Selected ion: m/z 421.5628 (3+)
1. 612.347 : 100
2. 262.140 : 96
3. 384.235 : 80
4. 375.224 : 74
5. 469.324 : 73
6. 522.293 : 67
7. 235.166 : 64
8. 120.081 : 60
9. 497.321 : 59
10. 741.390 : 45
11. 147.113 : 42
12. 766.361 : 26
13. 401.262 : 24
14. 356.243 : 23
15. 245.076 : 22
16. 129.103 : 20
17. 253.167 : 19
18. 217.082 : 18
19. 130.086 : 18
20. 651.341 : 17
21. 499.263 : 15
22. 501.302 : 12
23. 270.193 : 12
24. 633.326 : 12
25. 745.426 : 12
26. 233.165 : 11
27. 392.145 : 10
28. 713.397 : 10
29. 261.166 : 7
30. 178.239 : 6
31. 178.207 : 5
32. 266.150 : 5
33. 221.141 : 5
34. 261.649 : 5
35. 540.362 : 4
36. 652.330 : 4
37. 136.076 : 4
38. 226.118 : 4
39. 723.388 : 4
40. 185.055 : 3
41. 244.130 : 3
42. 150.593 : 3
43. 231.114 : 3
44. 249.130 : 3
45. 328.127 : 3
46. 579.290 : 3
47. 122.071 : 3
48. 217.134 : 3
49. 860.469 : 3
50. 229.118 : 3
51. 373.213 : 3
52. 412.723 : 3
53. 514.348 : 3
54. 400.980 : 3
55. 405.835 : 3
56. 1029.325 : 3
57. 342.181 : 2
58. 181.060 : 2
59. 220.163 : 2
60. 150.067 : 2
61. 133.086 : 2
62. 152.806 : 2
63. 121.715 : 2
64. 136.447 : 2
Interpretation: LRGGIDEFLDK, 99%
PTMs: none; Formula: C56H91N15O18; Monoisotopic mass: 1261.6667 Da; Protein's organism: Trichoplusia ni; Order taken from the database: L1-R2
Peak annotations: [(120.081, "immonium F"), (129.103, "y1-H2O"), (130.086, "y1-NH3"), (147.113, "y1"), (217.082, "internal DE-CO"), (229.118, "internal ID"), (244.130, "y2-H2O"), (245.076, "internal DE"), (253.167, "b2-NH3"), (261.649, "y4++"), (262.140, "y2"), (270.193, "b2"), (356.243, "a4"), (375.224, "y3"), (384.235, "b4"), (392.145, "internal DEF"), (469.324, "a5"), (497.321, "b5"), (522.293, "y4"), (612.347, "b6"), (633.326, "y5-H2O"), (651.341, "y5"), (713.397, "a7"), (741.390, "b7"), (766.361, "y6")]

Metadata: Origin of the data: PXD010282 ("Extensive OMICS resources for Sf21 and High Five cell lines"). The study's record names Spodoptera frugiperda and Trichoplusia ni. Sample conditions: strain: High Five; material: cells; extract: tryptic peptides, high pH reversed-phase prefractionated; method: MaxQuant Andromeda peak list, HCD FTMS. Protein cleavage by trypsin. Charge deconvolution was applied to those fragments whose charge was readable.